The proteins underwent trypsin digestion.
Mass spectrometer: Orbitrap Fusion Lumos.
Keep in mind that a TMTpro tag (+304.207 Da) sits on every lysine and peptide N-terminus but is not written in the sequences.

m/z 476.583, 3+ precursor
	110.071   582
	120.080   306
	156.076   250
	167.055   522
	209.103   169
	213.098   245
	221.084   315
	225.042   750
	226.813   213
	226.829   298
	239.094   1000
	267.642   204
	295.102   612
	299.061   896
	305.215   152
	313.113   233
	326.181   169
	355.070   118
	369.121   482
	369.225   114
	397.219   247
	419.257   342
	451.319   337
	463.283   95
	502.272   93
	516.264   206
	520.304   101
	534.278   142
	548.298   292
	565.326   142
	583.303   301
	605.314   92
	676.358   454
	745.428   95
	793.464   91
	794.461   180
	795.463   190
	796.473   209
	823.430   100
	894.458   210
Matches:
- NEQFAHALGH	very high, 99%
Chemical formula: C57[13C]7H95N17[15N]2O18 | Matched intensity: 35% | Bond coverage: 9 of 9 | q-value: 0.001 | Termini: one end was not made by the enzyme
Peaks accounted for: 110.071 [immonium H], 120.080 [immonium F], 156.076 [y1], 213.098 [y2], 267.642 [y5^2+], 305.215 [tag ion], 326.181 [y3], 397.219 [y4], 419.257 [b1], 516.264 [b6^2+], 520.304 [a2], 534.278 [y5], 548.298 [b2], 605.314 [y6], 676.358 [b3], 823.430 [b4], 894.458 [b5]